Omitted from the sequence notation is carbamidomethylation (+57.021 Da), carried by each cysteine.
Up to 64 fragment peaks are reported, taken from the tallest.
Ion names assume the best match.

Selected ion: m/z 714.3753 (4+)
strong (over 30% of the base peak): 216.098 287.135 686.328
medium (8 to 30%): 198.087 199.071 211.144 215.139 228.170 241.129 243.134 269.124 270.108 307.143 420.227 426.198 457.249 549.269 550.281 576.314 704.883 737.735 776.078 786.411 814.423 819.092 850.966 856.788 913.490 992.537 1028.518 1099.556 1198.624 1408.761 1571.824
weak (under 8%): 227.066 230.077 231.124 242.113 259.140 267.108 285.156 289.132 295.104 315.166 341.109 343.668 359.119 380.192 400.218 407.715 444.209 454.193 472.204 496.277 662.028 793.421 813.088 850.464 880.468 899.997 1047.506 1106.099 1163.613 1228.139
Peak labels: b2-H2O = 198.087, b2-NH3 = 199.071, int(PL) = 211.144, int(IE-CO) = 215.139, b2 = 216.098, int(VK) = 228.170, int(DGG) = 230.077, int(IE) = 243.134, a3 = 259.140, int(HE) = 267.108, b3-H2O = 269.124, b3-NH3 = 270.108, int(GQV) = 285.156, b3 = 287.135, y2-H2O = 289.132, y2 = 307.143, y5(2+) = 343.668, int(EDGG) = 359.119, int(HEI) = 380.192, b4 = 400.218, y6(2+) = 407.715, y3 = 420.227, y7(2+) = 457.249, int(PLVAD) = 496.277, y4 = 549.269, y9(2+) = 550.281, y17(3+) = 662.028, y5 = 686.328, y12(2+) = 704.883, y20(3+) = 737.735, y21(3+) = 776.078, y13(2+) = 786.411, y6 = 814.423, y22(3+) = 819.092, y14(2+) = 850.464, y14(2+) M+1 = 850.966, y23(3+) = 856.788, y24(3+) = 880.468, y15(2+) = 899.997, y7 = 913.490, y17(2+) = 992.537, y8 = 1028.518, y9 = 1099.556, y20(2+) = 1106.099, y21(2+) = 1163.613, y10 = 1198.624, y22(2+) = 1228.139, y12 = 1408.761, y13 = 1571.824
Sequences that fit:
1. NTAIEDGGIGQVKYPLVADVKHEICK | 0.99
Chemical formula: C125H204N34O40S; Calculated monoisotopic mass: 2853.4695 Da; Precursor mass error: +0.9 ppm; Explained intensity: 87%; Bond coverage: 19 of 25; Protein match: Thioredoxin peroxidase (VSAL_I2441, B6EK71); Taxon: Aliivibrio salmonicida

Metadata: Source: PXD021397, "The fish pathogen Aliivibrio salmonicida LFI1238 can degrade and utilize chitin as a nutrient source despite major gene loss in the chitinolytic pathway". The sample comes from Aliivibrio salmonicida LFI1238. The study tests whether the fish pathogen Aliivibrio salmonicida LFI1238 can degrade and use chitin despite gene decay in its chitinolytic pathway. Proteomics was done on cultures grown on beta-chitin as the sole carbon source, split into supernatant, cell pellet and substrate-bound fractions, to detect the chitinase and lytic polysaccharide monooxygenases. Recorded for this sample: strain: LFI1238; medium: minimal medium with 1% beta-chitin as sole carbon source; time: mid-exponential phase. The peptides result from digestion with trypsin. The mass spectrometer used was Q Exactive, with HCD as the fragmentation method.